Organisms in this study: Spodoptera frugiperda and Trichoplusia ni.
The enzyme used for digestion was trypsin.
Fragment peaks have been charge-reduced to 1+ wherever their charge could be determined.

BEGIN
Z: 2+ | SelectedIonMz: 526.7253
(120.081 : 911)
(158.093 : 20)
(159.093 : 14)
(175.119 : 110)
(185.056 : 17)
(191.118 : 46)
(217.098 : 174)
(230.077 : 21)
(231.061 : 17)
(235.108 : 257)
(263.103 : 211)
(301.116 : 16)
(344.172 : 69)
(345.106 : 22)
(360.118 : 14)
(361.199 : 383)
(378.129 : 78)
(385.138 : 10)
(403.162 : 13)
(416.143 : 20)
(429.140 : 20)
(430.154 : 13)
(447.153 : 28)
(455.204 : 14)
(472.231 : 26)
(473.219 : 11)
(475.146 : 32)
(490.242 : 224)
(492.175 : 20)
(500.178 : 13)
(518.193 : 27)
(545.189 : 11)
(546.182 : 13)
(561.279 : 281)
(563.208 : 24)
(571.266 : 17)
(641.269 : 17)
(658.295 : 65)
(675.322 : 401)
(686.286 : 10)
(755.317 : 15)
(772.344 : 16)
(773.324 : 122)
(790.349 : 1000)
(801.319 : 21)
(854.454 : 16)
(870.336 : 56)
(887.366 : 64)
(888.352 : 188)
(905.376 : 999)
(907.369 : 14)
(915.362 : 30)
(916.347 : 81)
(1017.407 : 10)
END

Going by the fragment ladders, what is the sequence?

The precursor is at m/z 526.7253, its charge is 2+, and its neutral mass is 1051.436 Da.

Starting from water plus a proton (19.018), the y series reads from the C-terminus:
y1 175.119: +156.101 = R
y2 361.199: +186.080 = W
y3 490.242: +129.043 = E
y4 561.279: +71.037 = A
y5 675.322: +114.043 = N
y6 790.349: +115.027 = D
y7 905.376: +115.027 = D
The gap from the last y ion to the whole peptide (MH+) is 147.07, which corresponds to F

Beginning at a proton (1.007), read the b ions from the N-terminus:
b2 263.103: +262.096 = a gap that may be D + F, or M + M (this step gives no order)
b3 378.129: +115.026 = D
b4 492.175: +114.046 = N
b5 563.208: +71.033 = A
Subtract the last b ion from the whole peptide (MH+, less water): 471.22 = an unresolved gap

The peptide comes out as FDDNAEWR, calculated mass 1051.436 Da.

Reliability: very strong
Fragment ions: 120.081 (F immonium); 158.093 (y1-NH3); 159.093 (W immonium); 175.119 (y1); 230.077 (int. DN); 231.061 (int. DD); 235.108 (a2); 263.103 (b2); 301.116 (int. DNA); 344.172 (y2-NH3); 345.106 (int. DDN); 360.118 (b3-H2O); 361.199 (y2); 378.129 (b3); 416.143 (int. DDNA); 430.154 (int. DNAE); 472.231 (y3-H2O); 473.219 (y3-NH3); 475.146 (b4-NH3); 490.242 (y3); 492.175 (b4); 546.182 (b5-NH3); 561.279 (y4); 563.208 (b5); 658.295 (y5-NH3); 675.322 (y5); 772.344 (y6-H2O); 773.324 (y6-NH3); 790.349 (y6); 887.366 (y7-H2O); 888.352 (y7-NH3); 905.376 (y7)